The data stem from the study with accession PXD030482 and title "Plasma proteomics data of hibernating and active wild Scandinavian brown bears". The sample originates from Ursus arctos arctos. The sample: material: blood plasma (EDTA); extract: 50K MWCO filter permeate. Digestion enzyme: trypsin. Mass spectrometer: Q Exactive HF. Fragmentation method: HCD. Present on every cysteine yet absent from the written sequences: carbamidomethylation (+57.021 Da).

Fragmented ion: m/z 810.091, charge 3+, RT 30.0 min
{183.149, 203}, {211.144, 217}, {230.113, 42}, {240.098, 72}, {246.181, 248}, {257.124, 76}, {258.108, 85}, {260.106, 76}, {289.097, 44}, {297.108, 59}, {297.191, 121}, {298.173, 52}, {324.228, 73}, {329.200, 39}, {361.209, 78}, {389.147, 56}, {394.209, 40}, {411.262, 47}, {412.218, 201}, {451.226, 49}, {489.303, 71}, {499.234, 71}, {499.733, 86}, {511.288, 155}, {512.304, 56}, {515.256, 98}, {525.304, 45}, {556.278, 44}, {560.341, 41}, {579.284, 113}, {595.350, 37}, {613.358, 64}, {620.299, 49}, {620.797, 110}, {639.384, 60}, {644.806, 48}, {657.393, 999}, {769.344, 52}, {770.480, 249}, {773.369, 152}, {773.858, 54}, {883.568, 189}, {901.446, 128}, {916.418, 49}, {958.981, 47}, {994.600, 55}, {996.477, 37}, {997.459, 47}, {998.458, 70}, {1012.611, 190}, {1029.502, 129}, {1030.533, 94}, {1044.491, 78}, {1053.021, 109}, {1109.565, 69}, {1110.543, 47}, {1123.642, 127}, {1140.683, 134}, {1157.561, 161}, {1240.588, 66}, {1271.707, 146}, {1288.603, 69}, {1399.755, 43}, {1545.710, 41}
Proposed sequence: LPLSTTCQQQMQELLPAKDVK
Match probability: 0.80
Alternatives: PLLSTTCQQQMQELLPAKDVK, 0.20
Two adjacent residues could be the other way round.
Measured neutral mass: 2427.251 Da
Fragment annotation (best match): a2 (183.149), b2 (211.144), internal QE-CO (230.113), internal QE-H2O (240.098), y2 (246.181), internal QQ (257.124), internal QE (258.108), internal QM (260.106), internal CQ (289.097), internal PAK (297.191), b3 (324.228), y6++ (329.200), y3 (361.209), internal MQE (389.147), b4 (411.262), internal PAKD (412.218), y4 (489.303), internal PAKDV (511.288), b5 (512.304), y5 (560.341), b6-H2O (595.350), b6 (613.358), y6-H2O (639.384), y6 (657.393), y7 (770.480), y8 (883.568), b8 (901.446), y16++ (958.981), y9-H2O (994.600), y9 (1012.611), b9 (1029.502), y18++ (1053.021), y19++ (1109.565), y10-NH3 (1123.642), b10 (1157.561), y11 (1271.707), b11 (1288.603), y12 (1399.755), b13 (1545.710)